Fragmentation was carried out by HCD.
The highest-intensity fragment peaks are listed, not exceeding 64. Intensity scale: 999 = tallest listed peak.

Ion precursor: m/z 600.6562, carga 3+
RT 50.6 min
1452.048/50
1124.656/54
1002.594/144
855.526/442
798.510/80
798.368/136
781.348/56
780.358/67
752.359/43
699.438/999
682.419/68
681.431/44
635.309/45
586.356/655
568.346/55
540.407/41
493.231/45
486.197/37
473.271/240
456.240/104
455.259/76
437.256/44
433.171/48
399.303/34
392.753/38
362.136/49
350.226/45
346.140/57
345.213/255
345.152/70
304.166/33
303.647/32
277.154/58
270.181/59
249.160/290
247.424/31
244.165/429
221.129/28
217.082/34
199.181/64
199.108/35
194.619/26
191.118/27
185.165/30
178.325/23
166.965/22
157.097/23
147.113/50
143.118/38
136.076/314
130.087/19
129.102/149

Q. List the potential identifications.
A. LYDTFSAFGVILQTPK
Reliability: very strong

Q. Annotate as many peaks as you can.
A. y1-H2O+ = 129.102; y1-NH3+ = 130.087; Y immonium = 136.076; y1+ = 147.113; GV internal = 157.097; TP internal = 199.108; DT internal = 217.082; y2+ = 244.165; a2+ = 249.160; GVI internal = 270.181; b2+ = 277.154; FGV internal = 304.166; y3+ = 345.213; y6++ = 350.226; y4-H2O+ = 455.259; y4-NH3+ = 456.240; y4+ = 473.271; b4+ = 493.231; y5-H2O+ = 568.346; y5+ = 586.356; y6-H2O+ = 681.431; y6-NH3+ = 682.419; y6+ = 699.438; b7-H2O+ = 780.358; b7+ = 798.368; y7+ = 798.510; y8+ = 855.526; y9+ = 1002.594

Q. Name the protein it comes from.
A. Splicing factor 3B subunit 4 (SF3B4, Q15427), residues 116 to 131.